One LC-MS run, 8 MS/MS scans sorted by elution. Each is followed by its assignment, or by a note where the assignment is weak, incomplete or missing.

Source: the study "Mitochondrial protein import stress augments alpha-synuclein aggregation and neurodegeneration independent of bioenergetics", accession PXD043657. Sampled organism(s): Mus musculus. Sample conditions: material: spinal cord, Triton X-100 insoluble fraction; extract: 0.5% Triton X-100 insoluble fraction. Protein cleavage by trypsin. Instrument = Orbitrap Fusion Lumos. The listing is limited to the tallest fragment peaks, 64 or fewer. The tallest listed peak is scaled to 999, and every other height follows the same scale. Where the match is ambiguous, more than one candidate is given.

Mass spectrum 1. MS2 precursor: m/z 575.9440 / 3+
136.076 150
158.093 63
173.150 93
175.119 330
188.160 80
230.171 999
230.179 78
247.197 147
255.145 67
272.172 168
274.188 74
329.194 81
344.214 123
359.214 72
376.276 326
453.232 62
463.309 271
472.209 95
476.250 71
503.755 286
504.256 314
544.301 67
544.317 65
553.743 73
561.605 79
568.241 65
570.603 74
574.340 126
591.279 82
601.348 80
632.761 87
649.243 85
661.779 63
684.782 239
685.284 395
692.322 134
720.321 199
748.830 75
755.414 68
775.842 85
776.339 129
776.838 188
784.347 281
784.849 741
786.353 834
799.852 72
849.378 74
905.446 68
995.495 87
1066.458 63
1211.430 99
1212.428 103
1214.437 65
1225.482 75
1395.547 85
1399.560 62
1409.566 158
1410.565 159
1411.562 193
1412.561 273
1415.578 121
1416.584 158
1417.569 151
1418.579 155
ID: [TMT6plex]-NC[Carbamidomethyl]SETQYESK[TMT6plex] + a sodium ion in place of a proton (+21.982 Da) (site open)
Match probability: 0.90
Identified fragments: 136.076 = Y immonium; 230.171 = cleaved tag; 344.214 = b1+; 376.276 = y1+; 453.232 = y5++; 463.309 = y2+; 476.250 = a2+; 503.755 = y6++; 504.256 = y6++ iso1; 591.279 = b3+; 692.322 = a4+; 720.321 = b4+

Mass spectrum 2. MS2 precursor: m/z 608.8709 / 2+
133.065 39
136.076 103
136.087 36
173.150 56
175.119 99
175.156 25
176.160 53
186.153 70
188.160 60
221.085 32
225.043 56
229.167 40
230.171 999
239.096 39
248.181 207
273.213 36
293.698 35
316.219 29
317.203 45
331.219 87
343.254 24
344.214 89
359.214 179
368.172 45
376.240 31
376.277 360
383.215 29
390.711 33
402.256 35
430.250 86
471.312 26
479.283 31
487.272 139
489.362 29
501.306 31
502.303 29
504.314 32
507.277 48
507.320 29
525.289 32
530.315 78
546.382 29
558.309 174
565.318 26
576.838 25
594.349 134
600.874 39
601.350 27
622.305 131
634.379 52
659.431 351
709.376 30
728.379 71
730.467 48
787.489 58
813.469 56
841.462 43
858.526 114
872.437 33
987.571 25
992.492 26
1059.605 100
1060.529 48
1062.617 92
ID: [TMT6plex]-EAGAP[Oxidation]GIK[TMT6plex]
Match probability: 0.90
Monoisotopic mass: 1215.7229 Da
Identified fragments: 230.171 = cleaved tag; 331.219 = a1+; 359.214 = b1+; 376.277 = y1+; 402.256 = a2+; 430.250 = b2+; 487.272 = b3+; 489.362 = y2+; 530.315 = a4+; 546.382 = y3+; 558.309 = b4+; 659.431 = y4+; 728.379 = b6+; 730.467 = y5+; 787.489 = y6+; 813.469 = a7+; 841.462 = b7+; 858.526 = y7+

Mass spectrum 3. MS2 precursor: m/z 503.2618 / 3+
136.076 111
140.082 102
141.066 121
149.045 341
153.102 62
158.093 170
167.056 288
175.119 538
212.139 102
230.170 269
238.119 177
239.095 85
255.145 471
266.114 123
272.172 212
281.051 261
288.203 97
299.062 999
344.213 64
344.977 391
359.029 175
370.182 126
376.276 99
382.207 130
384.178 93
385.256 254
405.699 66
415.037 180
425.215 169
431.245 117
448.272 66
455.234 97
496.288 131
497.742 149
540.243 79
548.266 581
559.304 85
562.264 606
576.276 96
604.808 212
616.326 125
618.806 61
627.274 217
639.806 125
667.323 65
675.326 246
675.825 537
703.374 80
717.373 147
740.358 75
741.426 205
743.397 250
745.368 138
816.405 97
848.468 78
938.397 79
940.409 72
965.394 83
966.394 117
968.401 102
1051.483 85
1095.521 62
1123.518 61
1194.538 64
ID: unidentified

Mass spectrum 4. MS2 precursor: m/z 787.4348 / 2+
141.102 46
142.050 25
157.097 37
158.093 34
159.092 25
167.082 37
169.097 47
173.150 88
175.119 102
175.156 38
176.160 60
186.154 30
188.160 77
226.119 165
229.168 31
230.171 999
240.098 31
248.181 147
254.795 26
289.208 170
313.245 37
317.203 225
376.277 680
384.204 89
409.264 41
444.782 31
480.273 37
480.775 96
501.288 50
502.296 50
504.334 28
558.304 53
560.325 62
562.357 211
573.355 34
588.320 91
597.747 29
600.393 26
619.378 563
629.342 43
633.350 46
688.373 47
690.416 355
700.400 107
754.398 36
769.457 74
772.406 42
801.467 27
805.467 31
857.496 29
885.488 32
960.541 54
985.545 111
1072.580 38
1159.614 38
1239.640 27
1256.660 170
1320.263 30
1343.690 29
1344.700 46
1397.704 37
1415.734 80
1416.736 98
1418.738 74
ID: [TMT6plex]-SPSSPSLGSLQQR selected as M+1
Match probability: 0.99
Monoisotopic mass: 1571.8470 Da
Identified fragments: 158.093 = y1-NH3+; 175.119 = y1+; 230.171 = cleaved tag; 289.208 = a1+; 317.203 = b1+; 501.288 = b3+; 502.296 = b3+ iso1; 560.325 = a4+; 588.320 = b4+; 688.373 = y6+; 754.398 = b6-H2O+; 772.406 = b6+; 801.467 = y7+; 857.496 = a7+; 885.488 = b7+; 985.545 = y9+; 1072.580 = y10+; 1159.614 = y11+; 1239.640 = y12-NH3+; 1256.660 = y12+

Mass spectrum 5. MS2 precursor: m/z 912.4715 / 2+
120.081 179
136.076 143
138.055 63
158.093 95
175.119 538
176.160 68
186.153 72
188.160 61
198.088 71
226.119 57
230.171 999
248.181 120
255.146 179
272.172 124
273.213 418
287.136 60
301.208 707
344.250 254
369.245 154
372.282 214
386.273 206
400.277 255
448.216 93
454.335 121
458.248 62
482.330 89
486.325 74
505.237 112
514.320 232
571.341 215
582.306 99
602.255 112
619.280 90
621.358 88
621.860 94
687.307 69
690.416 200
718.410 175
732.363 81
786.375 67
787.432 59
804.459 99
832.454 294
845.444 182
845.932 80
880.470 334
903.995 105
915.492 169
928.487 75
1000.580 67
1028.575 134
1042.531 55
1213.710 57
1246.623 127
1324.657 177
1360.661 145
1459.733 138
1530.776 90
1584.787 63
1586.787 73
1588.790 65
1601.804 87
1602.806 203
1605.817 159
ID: [TMT6plex]-AVNGFNM[Oxidation]LINGGSER
Match probability: 0.99
Monoisotopic mass: 1822.9199 Da
Identified fragments: 120.081 = F immonium; 158.093 = y1-NH3+; 175.119 = y1+; 230.171 = cleaved tag; 273.213 = a1+; 287.136 = y2-NH3+; 301.208 = b1+; 372.282 = a2+; 400.277 = b2+; 448.216 = y4+; 486.325 = a3+; 505.237 = y5+; 514.320 = b3+; 571.341 = b4+; 602.255 = y6-NH3+; 619.280 = y6+; 690.416 = a5+; 718.410 = b5+; 732.363 = y7+; 804.459 = a6+; 832.454 = b6+; 845.444 = y8+; 880.470 = precursor-CH4SO++; 915.492 = b7-CH4SO+; 928.487 = y9-CH4SO+; 1028.575 = b8-CH4SO+; 1042.531 = y10-CH4SO+; 1246.623 = y12-CH4SO+; 1360.661 = y13-CH4SO+; 1459.733 = y14-CH4SO+

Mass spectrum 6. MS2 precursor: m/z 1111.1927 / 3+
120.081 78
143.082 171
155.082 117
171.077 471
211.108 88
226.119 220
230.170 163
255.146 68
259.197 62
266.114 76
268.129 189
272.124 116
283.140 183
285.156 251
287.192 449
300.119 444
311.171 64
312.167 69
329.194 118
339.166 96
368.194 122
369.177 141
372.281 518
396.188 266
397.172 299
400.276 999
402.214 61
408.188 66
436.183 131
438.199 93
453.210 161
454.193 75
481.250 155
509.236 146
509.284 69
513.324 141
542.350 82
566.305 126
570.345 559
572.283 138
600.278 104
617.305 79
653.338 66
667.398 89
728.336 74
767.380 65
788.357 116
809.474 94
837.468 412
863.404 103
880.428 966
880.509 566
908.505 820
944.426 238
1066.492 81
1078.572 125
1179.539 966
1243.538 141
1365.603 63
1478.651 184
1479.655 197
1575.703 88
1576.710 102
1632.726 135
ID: [TMT6plex]-GLP[Oxidation]GPP[Oxidation]GAP[Oxidation]GPQGFQGPP[Oxidation]GEP[Oxidation]GEP[Oxidation]GGSGPM[Oxidation]GPR
Match probability: 0.35
Identified fragments: 120.081 = F immonium; 230.170 = cleaved tag; 255.146 = y2-NH3+; 259.197 = a1+; 268.129 = internal P[Oxidation]GP; 283.140 = internal GPQ; 287.192 = b1+; 300.119 = internal P[Oxidation]GE; 312.167 = y3-NH3+; 329.194 = y3+; 339.166 = internal PP[Oxidation]GA; 372.281 = a2+; 396.188 = internal P[Oxidation]GPQ; 397.172 = internal PP[Oxidation]GE; 400.276 = b2+; 438.199 = internal P[Oxidation]GPP[Oxidation]G; 453.210 = internal P[Oxidation]GPQG; 509.236 = internal P[Oxidation]GPP[Oxidation]GA; 509.284 = y5-CH4SO+; 513.324 = b3+; 542.350 = a4+; 566.305 = y6-CH4SO+; 570.345 = b4+; 600.278 = internal P[Oxidation]GPQGF; 653.338 = y7-CH4SO+; 667.398 = b5+; 767.380 = y9-CH4SO+; 809.474 = a7+; 837.468 = b7+; 880.428 = y10-CH4SO+; 880.509 = a8+; 908.505 = b8+; 944.426 = y10+; 1066.492 = y12-CH4SO+; 1078.572 = b10+; 1179.539 = y13-CH4SO+; 1243.538 = y13+; 1365.603 = y15-CH4SO+; 1478.651 = y16-CH4SO+; 1479.655 = y16-CH4SO+ iso1; 1575.703 = y17-CH4SO+; 1576.710 = y17-CH4SO+ iso1; 1632.726 = y18-CH4SO+

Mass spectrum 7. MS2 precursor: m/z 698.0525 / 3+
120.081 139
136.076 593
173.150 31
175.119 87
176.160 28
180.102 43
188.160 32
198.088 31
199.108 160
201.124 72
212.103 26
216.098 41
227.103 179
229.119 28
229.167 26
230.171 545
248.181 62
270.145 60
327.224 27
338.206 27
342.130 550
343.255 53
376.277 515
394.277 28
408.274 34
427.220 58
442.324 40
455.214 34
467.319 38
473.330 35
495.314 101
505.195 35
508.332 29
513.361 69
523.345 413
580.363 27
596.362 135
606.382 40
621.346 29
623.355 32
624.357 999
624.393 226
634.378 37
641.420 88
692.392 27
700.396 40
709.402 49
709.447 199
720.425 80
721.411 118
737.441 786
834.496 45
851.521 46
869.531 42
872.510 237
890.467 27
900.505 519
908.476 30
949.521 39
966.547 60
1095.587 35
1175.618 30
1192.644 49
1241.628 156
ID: [TMT6plex]-PPAELYPEDINTFK[TMT6plex]
Match probability: 0.99
Monoisotopic mass: 2091.1294 Da
Identified fragments: 120.081 = F immonium; 136.076 = Y immonium; 198.088 = internal NT-H2O; 199.108 = internal PE-CO; 201.124 = internal DI-CO; 216.098 = internal NT; 227.103 = internal PE; 229.119 = internal DI; 230.171 = cleaved tag; 327.224 = b1+; 342.130 = internal PED; 376.277 = y1+; 455.214 = internal PEDI; 467.319 = a3+; 495.314 = b3+; 505.195 = internal YPED; 523.345 = y2+; 596.362 = a4+; 606.382 = y3-H2O+; 624.357 = b4+; 624.393 = y3+; 709.447 = a5+; 720.425 = y4-H2O+; 721.411 = y4-NH3+; 737.441 = b5+; 834.496 = y5-NH3+; 851.521 = y5+; 872.510 = a6+; 900.505 = b6+; 949.521 = y6-NH3+; 966.547 = y6+; 1095.587 = y7+; 1175.618 = y8-NH3+; 1192.644 = y8+; 1241.628 = b9+

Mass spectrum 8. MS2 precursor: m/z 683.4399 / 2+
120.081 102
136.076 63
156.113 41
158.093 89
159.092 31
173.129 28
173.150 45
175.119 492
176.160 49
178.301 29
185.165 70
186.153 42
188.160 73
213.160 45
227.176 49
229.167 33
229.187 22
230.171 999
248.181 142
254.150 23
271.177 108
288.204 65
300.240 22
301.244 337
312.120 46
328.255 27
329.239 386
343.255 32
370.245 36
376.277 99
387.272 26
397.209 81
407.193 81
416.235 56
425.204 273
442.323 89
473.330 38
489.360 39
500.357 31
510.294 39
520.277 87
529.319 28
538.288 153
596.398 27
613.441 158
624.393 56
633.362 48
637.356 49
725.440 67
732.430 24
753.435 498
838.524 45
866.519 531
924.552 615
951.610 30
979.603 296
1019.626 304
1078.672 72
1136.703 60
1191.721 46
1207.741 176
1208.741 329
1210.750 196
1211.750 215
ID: [TMT6plex]-VLE[Dehydrated]AELLVLR
Match probability: 0.85
Monoisotopic mass: 1364.8594 Da
Identified fragments: 158.093 = y1-NH3+; 175.119 = y1+; 185.165 = internal LV-CO; 213.160 = internal LV; 227.176 = internal LL; 230.171 = cleaved tag; 271.177 = y2-NH3+; 288.204 = y2+; 301.244 = a1+; 312.120 = internal E[Dehydrated]AE; 329.239 = b1+; 370.245 = y3-NH3+; 387.272 = y3+; 425.204 = internal LE[Dehydrated]AE; 442.323 = b2+; 500.357 = y4+; 596.398 = a4+; 613.441 = y5+; 624.393 = b4+; 725.440 = a5+; 753.435 = b5+; 838.524 = a6+; 866.519 = b6+; 924.552 = y8+; 951.610 = a7+; 979.603 = b7+; 1019.626 = y9-H2O+; 1078.672 = b8+